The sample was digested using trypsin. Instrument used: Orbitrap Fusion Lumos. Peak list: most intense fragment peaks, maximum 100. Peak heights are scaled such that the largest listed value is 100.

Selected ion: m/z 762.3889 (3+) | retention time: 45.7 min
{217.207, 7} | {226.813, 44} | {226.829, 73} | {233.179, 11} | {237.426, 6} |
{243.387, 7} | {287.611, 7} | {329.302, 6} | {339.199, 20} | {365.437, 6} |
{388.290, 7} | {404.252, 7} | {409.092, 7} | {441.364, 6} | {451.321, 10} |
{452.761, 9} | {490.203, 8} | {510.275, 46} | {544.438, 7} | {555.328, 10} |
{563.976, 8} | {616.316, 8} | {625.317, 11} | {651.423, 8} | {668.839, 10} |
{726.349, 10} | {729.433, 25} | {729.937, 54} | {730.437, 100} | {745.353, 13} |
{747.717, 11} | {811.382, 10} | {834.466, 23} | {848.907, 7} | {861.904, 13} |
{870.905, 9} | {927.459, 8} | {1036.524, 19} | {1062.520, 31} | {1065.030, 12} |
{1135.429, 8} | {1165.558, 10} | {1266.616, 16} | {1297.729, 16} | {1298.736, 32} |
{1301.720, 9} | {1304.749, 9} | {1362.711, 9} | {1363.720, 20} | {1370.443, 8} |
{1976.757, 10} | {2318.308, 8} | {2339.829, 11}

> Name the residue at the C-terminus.
Arginine, R.

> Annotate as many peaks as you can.
y8 834.466, y10 1036.524, y11 1165.558, y12 1266.616, b3²⁺ 339.199, b5²⁺ 452.761, b6²⁺ 510.275, b8²⁺ 625.317, b9²⁺ 668.839, b10²⁺ 726.349, b13²⁺ 870.905, b14²⁺ 927.459, y7-H2O 729.433, b8-H2O²⁺ 616.316, b12-H2O²⁺ 811.382, b13-H2O²⁺ 861.904

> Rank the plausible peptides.
(+304.21)-RTDLNDTESDSTTLVASR (99%)

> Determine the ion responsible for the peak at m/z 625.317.
m/z 625.317 is identified as b8²⁺, representing the first 8 residues (RTDLNDTE), charge 2+.

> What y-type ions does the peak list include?
y8, y10, y11 and y12.